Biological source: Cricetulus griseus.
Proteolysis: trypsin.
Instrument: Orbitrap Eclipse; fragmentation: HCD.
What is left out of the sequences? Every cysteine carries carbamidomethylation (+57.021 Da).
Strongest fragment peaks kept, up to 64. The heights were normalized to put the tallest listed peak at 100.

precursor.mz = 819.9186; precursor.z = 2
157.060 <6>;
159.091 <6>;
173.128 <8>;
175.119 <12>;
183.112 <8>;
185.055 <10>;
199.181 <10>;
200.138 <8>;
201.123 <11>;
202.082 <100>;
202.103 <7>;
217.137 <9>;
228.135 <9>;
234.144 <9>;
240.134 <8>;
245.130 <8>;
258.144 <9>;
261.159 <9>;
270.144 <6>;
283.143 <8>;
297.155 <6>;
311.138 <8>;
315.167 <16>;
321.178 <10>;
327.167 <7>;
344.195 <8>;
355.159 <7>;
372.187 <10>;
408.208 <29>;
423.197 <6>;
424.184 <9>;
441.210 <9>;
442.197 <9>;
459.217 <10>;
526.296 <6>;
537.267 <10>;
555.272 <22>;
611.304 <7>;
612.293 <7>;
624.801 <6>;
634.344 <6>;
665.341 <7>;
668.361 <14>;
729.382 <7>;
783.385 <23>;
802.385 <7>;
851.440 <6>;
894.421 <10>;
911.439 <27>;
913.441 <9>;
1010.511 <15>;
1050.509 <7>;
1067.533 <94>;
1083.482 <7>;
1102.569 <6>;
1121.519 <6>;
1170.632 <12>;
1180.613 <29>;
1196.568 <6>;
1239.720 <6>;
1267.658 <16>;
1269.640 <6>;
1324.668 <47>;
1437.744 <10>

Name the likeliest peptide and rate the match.
1. SNLGSLGVQDLFSSSK (prob. 0.99)

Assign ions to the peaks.
173.128,int. SL-28
183.112,int. SL-18
185.055,b2-17
200.138,int. NL-28
201.123,int. SL
202.082,b2
228.135,int. NL
234.144,y2
240.134,int. LGS-18
258.144,int. LGS
261.159,int. LF
297.155,b3-18
315.167,b3
321.178,y3
355.159,b4-17
372.187,b4
408.208,y4
441.210,b5-18
442.197,b5-17
459.217,b5
537.267,y5-18
555.272,y5
611.304,b7-18
612.293,b7-17
668.361,y6
783.385,y7
894.421,y8-17
911.439,y8
1010.511,y9
1050.509,y10-17
1067.533,y10
1180.613,y11
1267.658,y12
1324.668,y13
1437.744,y14

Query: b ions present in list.
b2, b3, b4 and b5.

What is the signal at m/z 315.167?
That peak, m/z 315.167, is b3: the first 3 residues (SNL), charge 1+.

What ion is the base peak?
The ion b2 gives the peak at m/z 202.082; it corresponds to the first 2 residues (SN), charge 1+.

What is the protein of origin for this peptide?
Leukocyte elastase inhibitor (Serpinb1, G3GWX6), residues 286 to 301.